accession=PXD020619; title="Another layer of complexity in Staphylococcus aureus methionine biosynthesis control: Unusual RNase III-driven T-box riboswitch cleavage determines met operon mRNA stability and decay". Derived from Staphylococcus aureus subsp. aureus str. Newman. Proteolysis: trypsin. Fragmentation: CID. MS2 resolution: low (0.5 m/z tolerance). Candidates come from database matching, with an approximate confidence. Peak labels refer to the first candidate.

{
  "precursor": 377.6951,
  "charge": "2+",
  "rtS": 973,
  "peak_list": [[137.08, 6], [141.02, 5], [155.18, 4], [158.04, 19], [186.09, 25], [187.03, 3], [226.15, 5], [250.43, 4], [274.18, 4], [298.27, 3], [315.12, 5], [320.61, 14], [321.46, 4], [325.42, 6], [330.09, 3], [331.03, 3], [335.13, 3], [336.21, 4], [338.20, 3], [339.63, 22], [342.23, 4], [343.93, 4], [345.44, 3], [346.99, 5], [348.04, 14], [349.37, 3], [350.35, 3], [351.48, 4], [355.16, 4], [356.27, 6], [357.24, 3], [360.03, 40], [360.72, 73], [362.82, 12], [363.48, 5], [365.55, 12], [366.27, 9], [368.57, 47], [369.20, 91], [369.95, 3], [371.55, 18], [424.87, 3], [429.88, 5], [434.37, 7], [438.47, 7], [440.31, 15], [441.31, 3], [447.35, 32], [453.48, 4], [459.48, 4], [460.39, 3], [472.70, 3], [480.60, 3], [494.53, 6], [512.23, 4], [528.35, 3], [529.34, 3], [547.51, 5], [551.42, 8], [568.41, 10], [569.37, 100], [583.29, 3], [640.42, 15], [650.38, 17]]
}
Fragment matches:
y1: 155.18
y2: 226.15
y3: 325.42
y4: 440.31
y5: 569.37
y6: 640.42
y6^2: 320.61
b2: 186.09
b3: 315.12
b5: 529.34
y5-18: 551.42
b3-17: 298.27
b5-17: 512.23
b6-17: 583.29
a2: 158.04
precursor-18^2: 368.57
y4 13C: 441.31
Interpretation: NAEDVAK[Label:13C(6)15N(2)] (secure)
Mods: a heavy SILAC label on K7; Calculated monoisotopic mass: 753.3748 Da; Mass error: +1.1 ppm; Share of listed intensity explained: 36%; Backbone bonds with an ion: 6 of 6; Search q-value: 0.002